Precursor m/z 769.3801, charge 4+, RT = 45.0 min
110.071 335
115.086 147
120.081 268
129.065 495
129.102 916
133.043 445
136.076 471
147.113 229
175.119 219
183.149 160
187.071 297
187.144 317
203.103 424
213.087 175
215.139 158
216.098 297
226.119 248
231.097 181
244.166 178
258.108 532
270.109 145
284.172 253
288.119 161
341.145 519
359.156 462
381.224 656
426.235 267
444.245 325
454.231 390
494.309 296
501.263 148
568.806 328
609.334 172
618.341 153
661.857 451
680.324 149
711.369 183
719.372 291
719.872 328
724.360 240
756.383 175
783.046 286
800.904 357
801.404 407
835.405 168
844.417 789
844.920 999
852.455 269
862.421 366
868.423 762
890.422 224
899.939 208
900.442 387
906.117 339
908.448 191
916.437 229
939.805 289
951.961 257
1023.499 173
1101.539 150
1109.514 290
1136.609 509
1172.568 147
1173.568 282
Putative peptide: AGETIGSLKDEASQSYDSVGQVKDDLPHK
How sure: 99%
Other possibilities: none in contention
Modifications: none; Molecular formula: C130H208N36O50; Monoisotopic mass: 3073.4840 Da; Explained intensity: 82%; Backbone bonds with an ion: 22 of 28; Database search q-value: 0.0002; Observed mass: 3073.491 Da; Order not fixed by the main ion series: A1-G2, G6-L8, D10-E11, G20-V22
Identified fragments: 844.920 (y15^2 M+1) | 129.102 (y1-H2O) | 844.417 (y15^2) | 868.423 (y24^3) | 381.224 (y3) | 258.108 (b3) | 341.145 (b4-H2O) | 1136.609 (y10) | 129.065 (b2) | 136.076 (imm(Y)) | 359.156 (b4) | 661.857 (y12^2) | 203.103 (int. ET-CO) | 801.404 (y14^2 M+1) | 454.231 (b5-H2O) | 900.442 (y16-NH3^2 M+1) | 800.904 (y14^2) | 906.117 (y25^3) | 110.071 (imm(H)) | 719.872 (y13^2 M+1) | 568.806 (y10^2) | 444.245 (int. SLKD) | 187.144 (int. TI-CO) | 216.098 (int. SQ) | 187.071 (int. GE) | 494.309 (y4) | 719.372 (y13^2) | 1109.514 (y20^2) | 939.805 (y26^3) | 1173.568 (y21^2) | 852.455 (y7) | 951.961 (y17^2) | 284.172 (y2) | 724.360 (y6) | 147.113 (y1) | 899.939 (y16-NH3^2) | 908.448 (y16^2) | 711.369 (b8-H2O) | 231.097 (int. ET) | 213.087 (int. ET-H2O) | 609.334 (y5) | 835.405 (y15-H2O^2) | 288.119 (int. GET) | 215.139 (int. TI) | 618.341 (y11^2) | 1101.539 (b11) | 1172.568 (b12) | 270.109 (int. GET-H2O)

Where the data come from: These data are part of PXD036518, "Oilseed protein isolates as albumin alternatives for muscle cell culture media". Sample conditions: organism: Brassica napus; material: rapeseed protein isolate; extract: alkaline extraction, acid precipitation, soluble at pH 7.2, ultrafiltration 3 kDa. Digestion was done with trypsin. The spectra come from Orbitrap Exploris 480, and fragmentation was by HCD.